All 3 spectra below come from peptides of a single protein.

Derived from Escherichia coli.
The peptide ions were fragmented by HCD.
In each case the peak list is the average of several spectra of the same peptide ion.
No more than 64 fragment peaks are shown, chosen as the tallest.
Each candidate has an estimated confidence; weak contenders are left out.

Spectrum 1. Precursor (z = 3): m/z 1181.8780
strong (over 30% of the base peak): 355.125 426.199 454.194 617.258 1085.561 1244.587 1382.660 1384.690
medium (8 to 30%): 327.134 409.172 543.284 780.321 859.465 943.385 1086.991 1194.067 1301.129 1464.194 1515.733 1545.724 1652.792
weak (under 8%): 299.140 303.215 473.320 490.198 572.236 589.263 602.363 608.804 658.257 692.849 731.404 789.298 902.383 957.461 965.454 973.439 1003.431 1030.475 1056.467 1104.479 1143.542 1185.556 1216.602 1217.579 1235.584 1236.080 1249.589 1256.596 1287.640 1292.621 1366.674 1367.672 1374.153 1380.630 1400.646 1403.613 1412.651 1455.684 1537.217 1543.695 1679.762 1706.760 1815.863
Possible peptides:
#1 Q(-17.03)ENVYYYITTLNENYHMPAMPEGAEEGIRK	near certain
Labelled peaks: y2 at 303.215; y4 at 473.320; y5 at 602.363; y6 at 731.404; y8 at 859.465; y10 at 1085.561; y10^2 at 543.284; y11 at 1216.602; y11^2 at 608.804; y12 at 1287.640; y13 at 1384.690; y13^2 at 692.849; y14 at 1515.733; y15 at 1652.792; y16 at 1815.863; y17^2 at 965.454; y19^2 at 1086.991; y20^2 at 1143.542; y21^2 at 1194.067; y22^2 at 1244.587; y23^2 at 1301.129; y24^2 at 1382.660; y25^2 at 1464.194; y26^2 at 1545.724; b3 at 355.125; b4 at 454.194; b5 at 617.258; b6 at 780.321; b7 at 943.385; b8 at 1056.467; y13-H2O at 1366.674; y13-NH3 at 1367.672; y21-NH3^2 at 1185.556; y22-H2O^2 at 1235.584; y22-NH3^2 at 1236.080; y23-NH3^2 at 1292.621; y24-NH3^2 at 1374.153; y25-NH3^2 at 1455.684; y26-NH3^2 at 1537.217; a3 at 327.134; a4 at 426.199; a5 at 589.263; internal-YYY at 490.198

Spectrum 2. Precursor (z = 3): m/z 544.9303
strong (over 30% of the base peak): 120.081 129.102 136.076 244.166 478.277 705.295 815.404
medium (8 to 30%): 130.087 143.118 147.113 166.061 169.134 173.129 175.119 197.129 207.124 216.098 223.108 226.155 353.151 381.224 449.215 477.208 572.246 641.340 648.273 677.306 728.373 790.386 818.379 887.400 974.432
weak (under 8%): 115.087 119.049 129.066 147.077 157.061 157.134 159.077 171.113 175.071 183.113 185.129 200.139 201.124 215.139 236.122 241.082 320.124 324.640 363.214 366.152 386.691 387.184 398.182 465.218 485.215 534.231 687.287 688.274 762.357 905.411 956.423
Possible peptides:
#1 Q(-17.03)EVHGNGLSSYPHPK	near certain
Labelled peaks: y1 at 147.113; y2 at 244.166; y3 at 381.224; y4 at 478.277; y5 at 641.340; y6 at 728.373; y7 at 815.404; b2 at 241.082; b4 at 477.208; b5 at 534.231; b6 at 648.273; b6^2 at 324.640; b7 at 705.295; b7^2 at 353.151; b8 at 818.379; b9 at 905.411; y1-H2O at 129.102; y1-NH3 at 130.087; y2-H2O at 226.155; y3-H2O at 363.214; b7-H2O at 687.287; b7-NH3 at 688.274; b9-H2O at 887.400; b10-H2O at 974.432; a4 at 449.215; a7 at 677.306; a8 at 790.386; internal-GL-CO at 143.118; internal-SS-CO at 147.077; internal-SS-H2O at 157.061; internal-GL at 171.113; internal-LS-CO at 173.129; internal-SS at 175.071; internal-LS-H2O at 183.113; internal-LS at 201.124; internal-HGNG at 366.152; internal-YPH at 398.182; internal-SYPH at 485.215; imm Y at 136.076

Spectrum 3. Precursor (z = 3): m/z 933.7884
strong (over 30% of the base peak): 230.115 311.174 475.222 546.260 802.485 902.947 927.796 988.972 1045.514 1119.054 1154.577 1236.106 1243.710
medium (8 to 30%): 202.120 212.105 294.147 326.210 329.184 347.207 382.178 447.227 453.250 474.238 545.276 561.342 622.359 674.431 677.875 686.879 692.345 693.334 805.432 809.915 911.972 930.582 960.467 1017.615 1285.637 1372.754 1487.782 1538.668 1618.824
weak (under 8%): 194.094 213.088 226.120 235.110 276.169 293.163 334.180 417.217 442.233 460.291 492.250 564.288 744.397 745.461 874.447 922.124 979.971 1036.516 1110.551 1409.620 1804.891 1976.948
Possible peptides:
#1 QTVYAFLGDGEMDEPESKGAITIATR	near certain
Labelled peaks: y2 at 276.169; y3 at 347.207; y4 at 460.291; y5 at 561.342; y6 at 674.431; y7 at 745.461; y8 at 802.485; y9 at 930.582; y10 at 1017.615; y12 at 1243.710; y12^2 at 622.359; y13 at 1372.754; y13^2 at 686.879; y14 at 1487.782; y14^2 at 744.397; y15 at 1618.824; y15^2 at 809.915; y16^2 at 874.447; y17 at 1804.891; y17^2 at 902.947; y18^2 at 960.467; y19 at 1976.948; y19^2 at 988.972; y20^2 at 1045.514; y21^2 at 1119.054; y22^2 at 1154.577; y23^2 at 1236.106; y24^2 at 1285.637; b2 at 230.115; b3 at 329.184; b4 at 492.250; y13-H2O^2 at 677.875; y19-H2O^2 at 979.971; y20-H2O^2 at 1036.516; b2-H2O at 212.105; b2-NH3 at 213.088; b3-H2O at 311.174; b4-H2O at 474.238; b4-NH3 at 475.222; b5-H2O at 545.276; b5-NH3 at 546.260; b6-H2O at 692.345; b6-NH3 at 693.334; b7-H2O at 805.432; b13-H2O at 1409.620; b14-H2O at 1538.668; a2 at 202.120; precursor-H2O^3 at 927.796; internal-YA at 235.110; internal-VYA at 334.180; internal-YAF at 382.178; internal-PESK at 442.233

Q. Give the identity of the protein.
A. Pyruvate dehydrogenase E1 component (aceE, P0AFG8).

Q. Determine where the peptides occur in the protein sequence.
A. QEVHGNGLSSYPHPK (168-182), QTVYAFLGDGEMDEPESKGAITIATR (223-248), QENVYYYITTLNENYHMPAMPEGAEEGIRK (683-712).

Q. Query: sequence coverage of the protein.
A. Coverage: 71 of 887 residues, 8%.